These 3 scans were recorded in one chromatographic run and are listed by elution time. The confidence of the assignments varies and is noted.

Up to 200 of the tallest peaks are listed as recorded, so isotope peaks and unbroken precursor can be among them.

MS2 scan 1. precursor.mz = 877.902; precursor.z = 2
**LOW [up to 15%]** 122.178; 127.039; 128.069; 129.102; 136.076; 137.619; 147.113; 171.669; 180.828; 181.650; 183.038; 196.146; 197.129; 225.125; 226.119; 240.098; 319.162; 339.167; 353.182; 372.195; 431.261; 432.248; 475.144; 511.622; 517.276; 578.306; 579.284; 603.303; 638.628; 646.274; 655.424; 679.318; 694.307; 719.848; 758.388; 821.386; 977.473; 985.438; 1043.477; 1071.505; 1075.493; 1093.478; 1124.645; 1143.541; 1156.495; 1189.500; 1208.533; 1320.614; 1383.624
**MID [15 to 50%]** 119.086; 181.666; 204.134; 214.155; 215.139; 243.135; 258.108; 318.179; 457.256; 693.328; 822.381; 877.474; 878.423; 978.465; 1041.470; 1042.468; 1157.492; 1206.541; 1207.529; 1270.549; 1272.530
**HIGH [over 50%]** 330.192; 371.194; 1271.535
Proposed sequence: LEQINDGYQDM[+15.9949]LN[+0.9840]GK
Match confidence: 70%
Runners-up: LEQINDGYQDM[+15.9949]LNGK picked at isotope +1, probability 10%; LEQIN[+0.9840]DGYQDM[+15.9949]LNGK, probability 10%; LEQINDGYQ[+0.9840]DM[+15.9949]LNGK, probability 5%
Peak annotations, taking the likeliest candidate: 147.113 y1 | 204.134 y2 | 319.162 y3 | 432.248 y4 | 579.284 y5 | 694.307 y6 | 822.381 y7 | 985.438 y8 | 1042.468 y9 | 1157.492 y10 | 1271.535 y11 | 243.135 b2 | 371.194 b3 | 129.102 y1-H2O | 1207.529 y11-CH4SO | 1320.614 y12-CH4SO | 225.125 b2-H2O | 353.182 b3-H2O | 215.139 a2 | 136.076 Imm-Y | 372.195 b3 isotope | 1043.477 y9 isotope | 1208.533 y11-CH4SO isotope | 1272.530 y11 isotope

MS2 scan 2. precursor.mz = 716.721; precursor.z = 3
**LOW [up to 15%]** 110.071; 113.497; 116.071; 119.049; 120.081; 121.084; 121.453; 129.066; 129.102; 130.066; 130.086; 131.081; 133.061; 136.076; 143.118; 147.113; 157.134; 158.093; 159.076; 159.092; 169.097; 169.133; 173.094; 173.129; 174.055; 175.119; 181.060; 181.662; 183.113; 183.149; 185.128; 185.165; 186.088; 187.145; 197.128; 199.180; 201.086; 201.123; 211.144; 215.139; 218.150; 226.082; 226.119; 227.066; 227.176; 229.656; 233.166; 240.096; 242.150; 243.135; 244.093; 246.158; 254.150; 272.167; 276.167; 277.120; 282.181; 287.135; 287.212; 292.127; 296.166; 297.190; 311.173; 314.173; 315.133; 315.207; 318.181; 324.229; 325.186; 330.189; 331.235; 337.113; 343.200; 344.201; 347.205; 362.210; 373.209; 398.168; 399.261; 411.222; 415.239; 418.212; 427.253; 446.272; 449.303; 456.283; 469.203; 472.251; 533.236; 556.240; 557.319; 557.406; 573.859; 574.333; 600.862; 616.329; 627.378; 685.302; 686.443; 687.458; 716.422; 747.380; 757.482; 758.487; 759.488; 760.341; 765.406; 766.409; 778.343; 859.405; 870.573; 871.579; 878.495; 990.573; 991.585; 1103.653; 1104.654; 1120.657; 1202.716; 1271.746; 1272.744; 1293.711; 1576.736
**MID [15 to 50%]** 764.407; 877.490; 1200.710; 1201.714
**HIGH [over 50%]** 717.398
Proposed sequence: DQATASFGVAPLLLW[+3.9949]QVATR
Match confidence: 90%
Order taken from the database: D1-Q2, T4-G8
Peak annotations: 175.119 y1 | 276.167 y2 | 347.205 y3 | 446.272 y4 | 574.333 y5 | 764.407 y6 | 877.490 y7 | 990.573 y8 | 1103.653 y9 | 1200.710 y10 | 600.862 y10 2+ | 1271.746 y11 | 244.093 b2 | 315.133 b3 | 778.343 b8 | 158.093 y1-NH3 | 747.380 y6-NH3 | 627.378 y11-H2O 2+ | 226.082 b2-H2O | 227.066 b2-NH3 | 398.168 b4-H2O | 469.203 b5-H2O | 556.240 b6-H2O | 859.405 b9-H2O | 287.135 a3 | 131.081 internal AS-CO | 159.076 internal AS | 169.097 internal AP | 173.094 internal AT | 183.149 internal PL-CO | 199.180 internal LL-CO | 211.144 internal PL | 227.176 internal LL | 282.181 internal APL | 292.127 internal SFG | 324.229 internal PLL | 325.186 internal GVAP | 418.212 internal W[+3.9949]QV | 120.081 Imm-F | 159.092 Imm-W | 121.084 Imm-F isotope | 765.406 y6 isotope | 766.409 y6 2nd isotope | 878.495 y7 isotope | 991.585 y8 isotope | 1104.654 y9 isotope | 1201.714 y10 isotope | 1202.716 y10 2nd isotope | 1272.744 y11 isotope

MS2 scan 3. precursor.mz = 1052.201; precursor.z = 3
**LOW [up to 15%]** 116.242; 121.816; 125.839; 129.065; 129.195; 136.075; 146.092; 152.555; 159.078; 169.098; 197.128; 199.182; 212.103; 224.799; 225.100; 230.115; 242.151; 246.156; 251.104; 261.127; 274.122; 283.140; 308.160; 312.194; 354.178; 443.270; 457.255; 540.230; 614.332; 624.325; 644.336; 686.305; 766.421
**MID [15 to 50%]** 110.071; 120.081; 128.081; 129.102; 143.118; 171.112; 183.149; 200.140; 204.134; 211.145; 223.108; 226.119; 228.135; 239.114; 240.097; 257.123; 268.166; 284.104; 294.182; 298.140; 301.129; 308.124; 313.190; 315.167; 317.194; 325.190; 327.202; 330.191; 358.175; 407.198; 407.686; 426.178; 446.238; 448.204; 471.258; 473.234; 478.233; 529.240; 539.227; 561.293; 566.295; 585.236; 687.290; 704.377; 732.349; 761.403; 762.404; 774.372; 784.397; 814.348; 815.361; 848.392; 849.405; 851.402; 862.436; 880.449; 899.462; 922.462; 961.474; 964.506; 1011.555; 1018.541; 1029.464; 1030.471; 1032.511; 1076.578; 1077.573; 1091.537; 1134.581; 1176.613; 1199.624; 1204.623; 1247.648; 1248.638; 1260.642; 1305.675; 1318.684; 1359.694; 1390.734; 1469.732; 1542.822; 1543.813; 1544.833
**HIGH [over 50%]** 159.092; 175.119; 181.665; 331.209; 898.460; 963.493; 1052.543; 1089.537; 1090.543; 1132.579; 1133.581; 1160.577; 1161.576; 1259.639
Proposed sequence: SYGVAPGAVIGHSLGESAAAVVAGALC[+57.0215]LEDGVR picked at isotope +1
Match confidence: 90%
Order taken from the database: S1-Y2, P6-V9, I10-A20, C27-E29, G31-V32
Peak annotations: 175.119 y1 | 331.209 y3 | 446.238 y4 | 848.392 y7 | 961.474 y8 | 1032.511 y9 | 1089.537 y10 | 1160.577 y11 | 1259.639 y12 | 1176.613 y24 2+ | 251.104 b2 | 308.124 b3 | 407.198 b4 | 478.233 b5 | 898.460 b20 2+ | 784.397 b9-H2O | 223.108 a2 | 212.103 internal SAA-H2O | 226.119 internal APG | 228.135 internal GVA | 230.115 internal SAA | 242.151 internal AAV | 268.166 internal VAP | 313.190 internal AAAV | 325.190 internal GVAP | 327.202 internal VVAG | 110.071 Imm-H | 136.075 Imm-Y | 1090.543 y10 isotope | 1091.537 y10 2nd isotope | 1161.576 y11 isotope | 1260.642 y12 isotope

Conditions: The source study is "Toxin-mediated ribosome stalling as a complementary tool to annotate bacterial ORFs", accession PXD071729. Sample origin: Mycobacterium tuberculosis H37Rv. The protein sample was treated with trypsin for digestion. Spectra from Orbitrap Eclipse.